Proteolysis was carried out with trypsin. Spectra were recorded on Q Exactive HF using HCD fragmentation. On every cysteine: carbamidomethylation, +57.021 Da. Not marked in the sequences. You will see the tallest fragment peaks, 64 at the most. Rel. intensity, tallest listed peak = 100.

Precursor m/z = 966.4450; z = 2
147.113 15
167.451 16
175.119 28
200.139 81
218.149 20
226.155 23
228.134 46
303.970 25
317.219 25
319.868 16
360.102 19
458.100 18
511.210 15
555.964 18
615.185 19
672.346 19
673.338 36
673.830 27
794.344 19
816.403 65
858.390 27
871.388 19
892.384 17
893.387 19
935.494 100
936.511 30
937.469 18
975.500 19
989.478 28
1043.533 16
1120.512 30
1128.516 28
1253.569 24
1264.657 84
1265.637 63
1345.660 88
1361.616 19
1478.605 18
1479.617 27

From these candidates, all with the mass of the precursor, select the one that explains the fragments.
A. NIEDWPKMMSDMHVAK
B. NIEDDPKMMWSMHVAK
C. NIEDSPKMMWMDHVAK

NIEDDPKMMWSMHVAK (B). Totals of matched b and y ions: 6 for A, 11 for B and 6 for C.

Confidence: secure
Fragment matches:
y1 147.11
a2 200.14
y2 218.15
b2 228.13
y3 317.22
int. EDD 360.10
y6 672.35
y11++ 673.34
b15++ 893.39
y8 989.48
y9 1120.51
y11 1345.66
b12 1478.61
b12 isotope 1479.62